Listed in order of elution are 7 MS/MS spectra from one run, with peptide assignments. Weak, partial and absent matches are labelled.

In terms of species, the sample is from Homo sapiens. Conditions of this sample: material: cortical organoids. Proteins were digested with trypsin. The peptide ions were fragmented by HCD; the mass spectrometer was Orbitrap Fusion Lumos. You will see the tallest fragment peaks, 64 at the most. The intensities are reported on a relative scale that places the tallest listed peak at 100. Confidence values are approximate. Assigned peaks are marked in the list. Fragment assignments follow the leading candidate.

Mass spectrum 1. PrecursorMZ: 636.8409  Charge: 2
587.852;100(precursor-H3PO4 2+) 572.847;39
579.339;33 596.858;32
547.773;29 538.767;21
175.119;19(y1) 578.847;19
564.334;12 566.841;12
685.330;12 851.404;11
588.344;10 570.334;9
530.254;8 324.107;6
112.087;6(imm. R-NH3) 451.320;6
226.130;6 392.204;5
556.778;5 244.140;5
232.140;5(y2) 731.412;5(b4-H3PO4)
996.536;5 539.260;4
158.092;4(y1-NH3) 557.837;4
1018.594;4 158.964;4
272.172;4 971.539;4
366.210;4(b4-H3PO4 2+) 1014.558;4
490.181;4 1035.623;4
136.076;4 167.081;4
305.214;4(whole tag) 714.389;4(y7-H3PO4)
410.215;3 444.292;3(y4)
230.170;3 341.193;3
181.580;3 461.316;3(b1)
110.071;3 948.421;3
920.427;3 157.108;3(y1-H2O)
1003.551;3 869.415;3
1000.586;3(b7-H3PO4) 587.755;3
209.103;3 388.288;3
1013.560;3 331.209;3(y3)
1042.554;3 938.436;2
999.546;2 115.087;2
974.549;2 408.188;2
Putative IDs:
1) (+304.21)-RNSS(+79.97)IVGR, fair
2) (+304.21)-RNS(+79.97)SIVGR, speculative
The peaks do not settle the modification site.

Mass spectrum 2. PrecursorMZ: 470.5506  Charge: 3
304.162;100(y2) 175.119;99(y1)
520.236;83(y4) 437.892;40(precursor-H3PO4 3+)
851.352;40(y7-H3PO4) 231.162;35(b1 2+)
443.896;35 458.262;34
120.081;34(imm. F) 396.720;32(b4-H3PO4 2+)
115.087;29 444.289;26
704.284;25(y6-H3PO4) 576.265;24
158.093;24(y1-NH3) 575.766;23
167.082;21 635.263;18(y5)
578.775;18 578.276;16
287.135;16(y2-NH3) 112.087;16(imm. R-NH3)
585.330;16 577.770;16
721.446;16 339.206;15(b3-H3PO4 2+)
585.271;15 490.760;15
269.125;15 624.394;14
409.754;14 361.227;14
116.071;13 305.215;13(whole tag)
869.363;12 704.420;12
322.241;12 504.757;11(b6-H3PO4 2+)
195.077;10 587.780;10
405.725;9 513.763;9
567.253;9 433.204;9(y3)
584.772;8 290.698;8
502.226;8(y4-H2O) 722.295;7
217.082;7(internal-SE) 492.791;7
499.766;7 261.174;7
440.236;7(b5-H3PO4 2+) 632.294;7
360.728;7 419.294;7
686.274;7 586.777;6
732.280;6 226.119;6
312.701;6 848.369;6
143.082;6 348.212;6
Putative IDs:
1) (+304.21)-RFS(+79.97)DSEER, firm
Monoisotopic mass: 1408.6309 Da; Cleavages seen: 6 of 7

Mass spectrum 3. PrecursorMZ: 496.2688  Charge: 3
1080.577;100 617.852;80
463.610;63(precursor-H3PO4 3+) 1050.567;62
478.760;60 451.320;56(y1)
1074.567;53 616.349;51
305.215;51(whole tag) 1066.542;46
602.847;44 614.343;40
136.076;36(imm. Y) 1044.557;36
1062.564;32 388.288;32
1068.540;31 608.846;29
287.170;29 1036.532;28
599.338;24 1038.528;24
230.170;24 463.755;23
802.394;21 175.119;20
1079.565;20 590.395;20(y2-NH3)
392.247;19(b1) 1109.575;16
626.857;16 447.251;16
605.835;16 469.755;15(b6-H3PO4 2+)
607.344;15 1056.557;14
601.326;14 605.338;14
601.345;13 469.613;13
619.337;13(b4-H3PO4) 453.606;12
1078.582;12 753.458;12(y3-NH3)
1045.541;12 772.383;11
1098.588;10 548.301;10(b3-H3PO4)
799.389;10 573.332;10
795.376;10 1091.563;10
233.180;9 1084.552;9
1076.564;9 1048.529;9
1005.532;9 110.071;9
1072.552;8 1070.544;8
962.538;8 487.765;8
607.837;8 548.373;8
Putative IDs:
1) (+304.21)-SS(+79.97)SAYRK(+304.21), fair
2) (+304.21)-SSS(+79.97)AYRK(+304.21), speculative
The peaks do not settle the modification site.

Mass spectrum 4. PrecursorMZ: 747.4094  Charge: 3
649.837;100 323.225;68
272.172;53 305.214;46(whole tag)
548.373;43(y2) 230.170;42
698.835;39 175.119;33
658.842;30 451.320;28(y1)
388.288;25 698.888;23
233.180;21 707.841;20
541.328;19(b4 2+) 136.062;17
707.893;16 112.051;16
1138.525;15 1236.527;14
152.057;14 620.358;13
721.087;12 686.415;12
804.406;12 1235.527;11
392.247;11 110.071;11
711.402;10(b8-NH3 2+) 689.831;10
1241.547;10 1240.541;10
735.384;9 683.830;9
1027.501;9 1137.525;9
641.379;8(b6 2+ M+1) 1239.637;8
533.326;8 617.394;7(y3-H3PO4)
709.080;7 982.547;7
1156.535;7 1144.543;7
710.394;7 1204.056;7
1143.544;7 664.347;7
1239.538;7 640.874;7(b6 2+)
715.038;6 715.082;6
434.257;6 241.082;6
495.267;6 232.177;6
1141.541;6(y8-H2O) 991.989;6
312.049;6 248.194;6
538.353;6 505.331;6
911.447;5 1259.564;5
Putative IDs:
1) (+304.21)-K(+304.21)QTDAQSASS(+79.97)PK(+304.21), fair
2) (+304.21)-K(+304.21)QTDAQSAS(+79.97)SPK(+304.21), speculative
3) (+304.21)-K(+304.21)QTDAQS(+79.97)ASSPK(+304.21), speculative
The peaks do not settle the modification site.

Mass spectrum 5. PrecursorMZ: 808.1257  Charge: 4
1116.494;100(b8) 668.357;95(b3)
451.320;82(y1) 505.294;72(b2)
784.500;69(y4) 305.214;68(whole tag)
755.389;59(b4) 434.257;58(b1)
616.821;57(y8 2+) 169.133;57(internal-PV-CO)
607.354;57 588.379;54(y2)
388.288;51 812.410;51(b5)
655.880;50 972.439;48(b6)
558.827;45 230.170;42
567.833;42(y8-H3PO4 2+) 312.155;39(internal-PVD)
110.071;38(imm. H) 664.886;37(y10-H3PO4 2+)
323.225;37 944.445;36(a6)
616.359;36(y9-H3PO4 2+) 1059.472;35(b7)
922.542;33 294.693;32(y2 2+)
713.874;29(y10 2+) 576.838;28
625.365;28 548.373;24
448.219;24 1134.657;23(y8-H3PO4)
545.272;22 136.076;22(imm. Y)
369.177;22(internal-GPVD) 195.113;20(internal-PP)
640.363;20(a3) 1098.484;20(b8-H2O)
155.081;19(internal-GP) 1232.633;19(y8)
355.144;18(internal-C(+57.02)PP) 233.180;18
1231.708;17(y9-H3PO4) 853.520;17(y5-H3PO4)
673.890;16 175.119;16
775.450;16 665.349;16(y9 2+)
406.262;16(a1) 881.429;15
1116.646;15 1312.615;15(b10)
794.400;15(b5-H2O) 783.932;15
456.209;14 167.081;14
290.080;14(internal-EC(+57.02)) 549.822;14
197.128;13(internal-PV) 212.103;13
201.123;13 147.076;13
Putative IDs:
1) (+304.21)-EAYSGC(+57.02)SGPVDSEC(+57.02)PPPPSS(+79.97)PVHK(+304.21), good
Monoisotopic mass: 3228.4754 Da; Cleavages seen: 15 of 23

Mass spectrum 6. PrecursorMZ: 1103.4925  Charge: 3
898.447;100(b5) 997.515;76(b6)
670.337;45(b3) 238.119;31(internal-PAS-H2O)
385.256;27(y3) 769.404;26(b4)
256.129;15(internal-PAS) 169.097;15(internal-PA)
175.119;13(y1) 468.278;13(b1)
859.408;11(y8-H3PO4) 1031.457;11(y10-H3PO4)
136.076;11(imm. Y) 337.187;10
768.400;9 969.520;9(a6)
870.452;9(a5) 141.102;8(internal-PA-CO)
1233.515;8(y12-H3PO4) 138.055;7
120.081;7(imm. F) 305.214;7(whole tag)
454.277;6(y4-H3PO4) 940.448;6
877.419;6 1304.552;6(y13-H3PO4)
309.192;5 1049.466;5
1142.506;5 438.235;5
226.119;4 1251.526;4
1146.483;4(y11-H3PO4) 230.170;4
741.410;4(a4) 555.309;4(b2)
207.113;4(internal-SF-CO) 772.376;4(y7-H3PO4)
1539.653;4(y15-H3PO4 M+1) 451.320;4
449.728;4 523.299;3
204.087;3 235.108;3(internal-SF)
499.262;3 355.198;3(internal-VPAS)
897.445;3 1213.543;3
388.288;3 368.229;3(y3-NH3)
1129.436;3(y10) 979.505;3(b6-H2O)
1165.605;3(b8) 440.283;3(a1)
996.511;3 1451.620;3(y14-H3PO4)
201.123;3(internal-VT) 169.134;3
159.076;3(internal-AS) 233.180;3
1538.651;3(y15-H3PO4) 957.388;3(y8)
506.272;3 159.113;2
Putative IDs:
1) (+304.21)-YSDVEVPASVTGYSFASDGDSGTC(+57.02)S(+79.97)PLR, good
Monoisotopic mass: 3307.4553 Da; Cleavages seen: 11 of 27

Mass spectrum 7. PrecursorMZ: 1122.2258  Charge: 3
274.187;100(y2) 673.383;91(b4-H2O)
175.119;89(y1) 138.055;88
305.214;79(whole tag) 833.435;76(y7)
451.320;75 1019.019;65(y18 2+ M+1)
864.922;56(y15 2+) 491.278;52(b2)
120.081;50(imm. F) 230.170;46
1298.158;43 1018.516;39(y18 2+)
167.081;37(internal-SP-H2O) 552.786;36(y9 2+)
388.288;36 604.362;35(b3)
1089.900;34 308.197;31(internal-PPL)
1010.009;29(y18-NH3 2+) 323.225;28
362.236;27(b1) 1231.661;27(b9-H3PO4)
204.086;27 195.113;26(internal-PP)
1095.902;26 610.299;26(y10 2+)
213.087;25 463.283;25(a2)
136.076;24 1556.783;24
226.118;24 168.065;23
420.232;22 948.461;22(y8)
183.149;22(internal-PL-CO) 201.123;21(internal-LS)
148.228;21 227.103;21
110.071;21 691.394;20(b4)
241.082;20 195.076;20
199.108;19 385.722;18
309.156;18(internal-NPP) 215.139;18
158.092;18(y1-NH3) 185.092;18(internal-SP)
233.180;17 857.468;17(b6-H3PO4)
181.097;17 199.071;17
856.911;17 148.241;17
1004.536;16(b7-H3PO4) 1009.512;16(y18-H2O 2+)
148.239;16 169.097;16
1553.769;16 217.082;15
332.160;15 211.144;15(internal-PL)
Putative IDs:
1) (+304.21)-GELSPS(+79.97)FLNPPLPPSIDDRDLSTEEVR, fair
2) (+304.21)-GELS(+79.97)PSFLNPPLPPSIDDRDLSTEEVR, speculative
The peaks do not settle the modification site.